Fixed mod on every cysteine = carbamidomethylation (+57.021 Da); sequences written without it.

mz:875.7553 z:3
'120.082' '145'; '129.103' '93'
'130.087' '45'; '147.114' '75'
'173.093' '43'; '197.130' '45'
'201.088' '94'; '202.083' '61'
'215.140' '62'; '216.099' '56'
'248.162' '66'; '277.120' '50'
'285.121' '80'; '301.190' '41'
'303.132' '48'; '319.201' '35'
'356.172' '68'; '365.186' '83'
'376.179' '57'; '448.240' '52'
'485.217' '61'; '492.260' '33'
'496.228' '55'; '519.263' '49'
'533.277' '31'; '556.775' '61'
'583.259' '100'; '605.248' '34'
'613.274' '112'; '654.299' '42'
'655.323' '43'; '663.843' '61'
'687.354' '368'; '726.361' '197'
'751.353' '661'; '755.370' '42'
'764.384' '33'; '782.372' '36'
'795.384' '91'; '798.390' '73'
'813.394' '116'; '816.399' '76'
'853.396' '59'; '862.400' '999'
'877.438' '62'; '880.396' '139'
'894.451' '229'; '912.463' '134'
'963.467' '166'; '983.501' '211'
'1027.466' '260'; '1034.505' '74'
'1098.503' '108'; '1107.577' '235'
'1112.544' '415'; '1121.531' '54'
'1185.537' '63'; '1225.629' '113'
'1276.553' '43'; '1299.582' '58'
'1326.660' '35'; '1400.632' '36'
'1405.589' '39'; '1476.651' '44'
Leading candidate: AFHEQLSVAEITNSAFEPASMM(ox)AK, highly likely, 90%; else AFHEQLSVAEITNSAFEPASM(ox)MAK, less likely, 10%
Formula: C114H177N29O38S2 | Theoretical neutral mass: 2624.2251 Da | Precursor mass error: +7.2 ppm | Neutral mass: 2624.244 Da | Order not fixed by the main ion series: A1-H3, M22-A23
Assignments, assuming the first:
120.082  imm F
129.103  y1-H2O+
130.087  y1-NH3+
147.114  y1+
173.093  AE-CO internal
197.130  IT-H2O internal
201.088  AE internal
202.083  NS internal
215.140  IT internal
216.099  TN internal
277.120  FE internal
285.121  TNS-H2O internal
301.190  y3-CH4SO+
303.132  TNS internal
356.172  b3+
365.186  y3+
376.179  y7++
485.217  b4+
496.228  y4+
519.263  y5-CH4SO+
556.775  b10++
583.259  y5+
605.248  PASMM(ox)A internal
613.274  b5+
654.299  y6+
655.323  b12-NH3++
663.843  b12++
687.354  y7-CH4SO+
726.361  b6+
751.353  y7+
755.370  b14-H2O++
764.384  b14++
795.384  b7-H2O+
813.394  b7+
816.399  y8-CH4SO+
880.396  y8+
894.451  b8-H2O+
912.463  b8+
963.467  y9-CH4SO+
983.501  b9+
1027.466  y9+
1034.505  y10-CH4SO+
1098.503  y10+
1112.544  b10+
1121.531  y11-CH4SO+
1185.537  y11+
1225.629  b11+
1299.582  y12+
1400.632  y13+

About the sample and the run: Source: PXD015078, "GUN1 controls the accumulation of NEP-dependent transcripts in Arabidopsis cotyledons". Species of origin: Arabidopsis thaliana. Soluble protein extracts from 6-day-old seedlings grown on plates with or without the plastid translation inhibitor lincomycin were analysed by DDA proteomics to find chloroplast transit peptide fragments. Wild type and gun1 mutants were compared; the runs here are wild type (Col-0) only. Experimental condition: strain: Col-0; genotype: wild type; material: seedlings (cotyledons); treatment: lincomycin; time: 6 days after sowing; extract: soluble protein fraction. Peptides were produced with trypsin as the protease. Instrument = Q Exactive.